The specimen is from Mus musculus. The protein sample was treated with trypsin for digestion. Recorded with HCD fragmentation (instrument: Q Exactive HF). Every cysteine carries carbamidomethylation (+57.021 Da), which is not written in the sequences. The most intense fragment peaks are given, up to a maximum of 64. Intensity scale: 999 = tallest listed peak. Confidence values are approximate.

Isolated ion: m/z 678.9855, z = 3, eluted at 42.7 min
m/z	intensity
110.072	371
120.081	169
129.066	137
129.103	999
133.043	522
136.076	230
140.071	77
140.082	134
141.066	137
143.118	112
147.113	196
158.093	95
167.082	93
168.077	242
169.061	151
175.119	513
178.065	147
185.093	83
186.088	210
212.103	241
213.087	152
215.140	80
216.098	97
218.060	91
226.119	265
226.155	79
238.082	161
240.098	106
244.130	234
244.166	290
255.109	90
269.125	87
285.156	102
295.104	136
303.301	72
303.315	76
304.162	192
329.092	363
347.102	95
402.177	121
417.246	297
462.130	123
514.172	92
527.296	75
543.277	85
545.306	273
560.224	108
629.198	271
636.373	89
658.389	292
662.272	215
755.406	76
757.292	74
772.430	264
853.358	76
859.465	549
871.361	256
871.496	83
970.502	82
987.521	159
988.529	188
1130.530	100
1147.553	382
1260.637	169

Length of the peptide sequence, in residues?
Its length is 17 residues.

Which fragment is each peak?
175.12 (y1 +R); 304.16 (y2 +E); 417.25 (y3 +L); 545.31 (y4 +Q); 658.39 (y5 +L); 772.43 (y6 +N); 859.47 (y7 +S); 987.52 (y8 +Q); 1147.55 (y9 +C); 1260.64 (y10 +I); 186.09 (b2 +QG); 527.30 (y4-H2O); 755.41 (y6-NH3); 970.50 (y8-NH3); 1130.53 (y9-NH3); 168.08 (b2-H2O); 169.06 (b2-NH3); 329.09 (b3-NH3); 514.17 (b5-H2O); 629.20 (b6-H2O); 757.29 (b7-H2O); 871.36 (b8-NH3); 158.09 (a2); 216.10 (internal-QS); 218.06 (internal-GC); 244.13 (internal-DK); 347.10 (internal-CGE); 462.13 (internal-CGED); 133.04 (immonium C(cam)); 988.53 (y8 13C)

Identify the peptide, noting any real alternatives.
QGCGEDKICQSNLQLER [99%]

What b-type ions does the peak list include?
b2.

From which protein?
Integrin alpha-7 (Itga7, A0A8V5L190), residues 679 to 695.

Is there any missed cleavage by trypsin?
1 skipped, after K7.